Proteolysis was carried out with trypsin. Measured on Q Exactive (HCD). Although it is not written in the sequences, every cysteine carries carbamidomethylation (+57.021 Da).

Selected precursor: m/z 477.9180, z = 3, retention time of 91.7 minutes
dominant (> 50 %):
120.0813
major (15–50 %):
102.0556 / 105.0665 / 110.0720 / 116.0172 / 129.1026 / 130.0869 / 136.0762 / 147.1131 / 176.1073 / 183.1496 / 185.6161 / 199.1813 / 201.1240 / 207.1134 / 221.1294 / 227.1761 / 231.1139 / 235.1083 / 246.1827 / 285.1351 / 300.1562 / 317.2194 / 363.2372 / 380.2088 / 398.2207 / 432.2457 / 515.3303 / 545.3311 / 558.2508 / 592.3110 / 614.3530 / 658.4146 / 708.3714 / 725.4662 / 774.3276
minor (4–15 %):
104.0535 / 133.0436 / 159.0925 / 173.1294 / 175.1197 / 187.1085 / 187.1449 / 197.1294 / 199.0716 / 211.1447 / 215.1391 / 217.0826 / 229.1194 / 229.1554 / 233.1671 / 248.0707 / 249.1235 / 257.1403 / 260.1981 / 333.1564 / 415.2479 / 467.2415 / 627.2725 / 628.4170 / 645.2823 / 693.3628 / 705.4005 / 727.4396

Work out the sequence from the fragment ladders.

The precursor appears at m/z 477.9180 with charge 3+; its neutral mass is 1430.732 Da.

Beginning at water plus a proton (19.018), read the y ions from the C-terminus:
y1 147.1131: +128.0953 = K
y2 246.1827: +99.0696 = V
y3 317.2194: +71.0367 = A
y4 432.2457: +115.0263 = D
y5 545.3311: +113.0854 = L/I
y6 658.4146: +113.0835 = L/I
From the end of the y ladder to the whole peptide (MH+): 773.32 = residues not identified by this step

Here is the b series, read from the N-terminus and starting from a proton (1.007):
b2 285.1351: +284.1278 = a gap (could be F + H, in either order)
b3 398.2207: +113.0856 = L/I
b4 558.2508: +160.0301 = C(+57.02)
b5 645.2823: +87.0315 = S
b6 774.3276: +129.0453 = E

That gives [284.1278]LCSELLDAVK; these steps do not settle the rest. Any L could be I.

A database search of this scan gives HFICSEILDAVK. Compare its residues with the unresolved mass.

284.1278 = HF (calculated 284.127)
Total: 1430.723 Da calculated, 1430.732 Da from the precursor.

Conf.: high, 99%
Annotated peaks: 102.0556 -> Imm-E, 110.0720 -> Imm-H, 120.0813 -> Imm-F, 129.1026 -> y1-H2O, 130.0869 -> y1-NH3, 133.0436 -> Imm-C(cam), 147.1131 -> y1, 229.1554 -> y2-NH3, 246.1827 -> y2, 257.1403 -> a2, 285.1351 -> b2, 300.1562 -> int LDA, 317.2194 -> y3, 380.2088 -> b3-H2O, 398.2207 -> b3, 432.2457 -> y4, 545.3311 -> y5, 558.2508 -> b4, 627.2725 -> b5-H2O, 645.2823 -> b5, 658.4146 -> y6, 774.3276 -> b6